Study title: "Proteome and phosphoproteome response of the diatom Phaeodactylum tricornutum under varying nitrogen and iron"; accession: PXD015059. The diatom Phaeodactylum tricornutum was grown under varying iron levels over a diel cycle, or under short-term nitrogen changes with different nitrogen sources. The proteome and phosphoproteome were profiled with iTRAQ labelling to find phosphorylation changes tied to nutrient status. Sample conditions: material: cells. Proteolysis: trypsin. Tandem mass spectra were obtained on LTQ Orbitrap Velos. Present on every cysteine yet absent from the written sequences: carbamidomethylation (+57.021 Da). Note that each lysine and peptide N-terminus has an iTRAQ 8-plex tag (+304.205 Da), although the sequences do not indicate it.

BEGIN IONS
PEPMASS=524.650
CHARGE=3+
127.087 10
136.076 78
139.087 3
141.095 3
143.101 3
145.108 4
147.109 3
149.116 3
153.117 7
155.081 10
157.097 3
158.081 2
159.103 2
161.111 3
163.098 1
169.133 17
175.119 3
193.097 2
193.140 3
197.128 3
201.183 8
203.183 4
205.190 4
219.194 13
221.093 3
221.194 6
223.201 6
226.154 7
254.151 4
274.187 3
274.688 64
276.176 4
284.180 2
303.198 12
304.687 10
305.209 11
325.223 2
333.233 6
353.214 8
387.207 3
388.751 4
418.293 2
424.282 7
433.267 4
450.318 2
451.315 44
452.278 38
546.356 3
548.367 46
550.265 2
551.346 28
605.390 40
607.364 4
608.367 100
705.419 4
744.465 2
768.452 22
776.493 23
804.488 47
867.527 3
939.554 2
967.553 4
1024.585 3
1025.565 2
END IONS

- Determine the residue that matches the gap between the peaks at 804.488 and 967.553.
  Gap of 163.065 observed, consistent with residue mass 163.063 for tyrosine (Y).

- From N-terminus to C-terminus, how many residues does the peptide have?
  Its length is 9 residues.

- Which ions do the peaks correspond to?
  127.087	int GP-CO
136.076	imm Y
155.081	int GP
157.097	int VG
169.133	int PV-CO
193.097	int YG-CO
197.128	int PV
221.093	int YG
254.151	int VGP
274.688	y2++
303.198	y3++
305.209	tag ion
353.214	int VGPV
424.282	a1
451.315	y1
452.278	b1
548.367	y2
551.346	b2
605.390	y3
608.367	b3
705.419	b4
768.452	y4
776.493	a5
804.488	b5
867.527	y5
939.554	a6
967.553	b6

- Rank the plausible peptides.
  FVGPVYGPK - 99%